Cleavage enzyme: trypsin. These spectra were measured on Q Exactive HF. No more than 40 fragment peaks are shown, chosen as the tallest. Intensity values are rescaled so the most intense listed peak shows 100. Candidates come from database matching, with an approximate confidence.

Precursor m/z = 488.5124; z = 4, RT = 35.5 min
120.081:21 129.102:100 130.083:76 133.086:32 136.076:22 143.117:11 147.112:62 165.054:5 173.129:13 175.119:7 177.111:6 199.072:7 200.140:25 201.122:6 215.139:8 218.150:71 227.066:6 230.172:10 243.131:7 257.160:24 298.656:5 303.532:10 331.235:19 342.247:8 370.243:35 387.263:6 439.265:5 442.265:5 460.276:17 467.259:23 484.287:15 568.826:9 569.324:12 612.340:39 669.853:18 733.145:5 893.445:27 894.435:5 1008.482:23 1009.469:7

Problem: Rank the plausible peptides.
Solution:
* KAGLNEDSFRPYLEIAK (prob. 99%)

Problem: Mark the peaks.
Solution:
ion	m/z
y1+	147.112
y2+	218.150
y3+	331.235
y4+	460.276
y9++	568.826
y10++	612.340
y11++	669.853
b2+	200.140
b3+	257.160
b4+	370.243
b5+	484.287
y1-H2O+	129.102
y2-NH3+	201.122
y4-H2O+	442.265
b3-H2O++	120.081
b4-NH3++	177.111
b5-NH3+	467.259
b6-NH3++	298.656
a4+	342.247
imm Y	136.076
y9++ isotope	569.324